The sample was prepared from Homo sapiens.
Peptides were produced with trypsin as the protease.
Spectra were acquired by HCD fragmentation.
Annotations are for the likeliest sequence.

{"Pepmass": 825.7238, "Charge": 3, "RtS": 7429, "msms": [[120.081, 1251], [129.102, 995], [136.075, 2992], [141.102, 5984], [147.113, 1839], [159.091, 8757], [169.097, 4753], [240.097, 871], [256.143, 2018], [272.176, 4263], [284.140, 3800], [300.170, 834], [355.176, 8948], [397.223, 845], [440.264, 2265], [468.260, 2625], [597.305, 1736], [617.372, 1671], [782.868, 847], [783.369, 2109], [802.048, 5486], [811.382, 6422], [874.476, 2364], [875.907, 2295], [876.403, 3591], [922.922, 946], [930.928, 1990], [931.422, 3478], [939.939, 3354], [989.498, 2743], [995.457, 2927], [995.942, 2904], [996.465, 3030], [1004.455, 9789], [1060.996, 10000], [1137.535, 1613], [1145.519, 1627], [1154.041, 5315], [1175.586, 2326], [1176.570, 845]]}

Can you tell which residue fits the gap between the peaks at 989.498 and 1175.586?
The step is 186.088; tryptophan (W) has residue mass 186.079 and matches it.

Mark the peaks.
y17++	1060.996
y16++	1004.455
b3	355.176
imm. W	159.091
y13++	811.382
a2	141.102
y19+++	802.048
y18++	1154.041
b2	169.097
int(WI-CO)	272.176
int(PW)	284.140
y14++ 13C	876.403
y15-NH3++	931.422
y15++	939.939
imm. Y	136.075
y16-H2O++	995.457
y16-NH3++	995.942
y8	989.498
b4	468.260
y7	874.476
y9	1175.586
y14++	875.907
a4	440.264
int(PWIEQE)	783.369
int(PW-CO)	256.143
y15-H2O++	930.928
y1	147.113
b5	597.305
y5	617.372
y18-NH3++	1145.519
b10	1137.535
y1-H2O	129.102
y12++	782.868
int(PWI)	397.223
int(WI)	300.170

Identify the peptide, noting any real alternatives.
APWIEQEGPEYWDQETRNVK
Estimated probability: 0.99
Lower-ranked matches: none in contention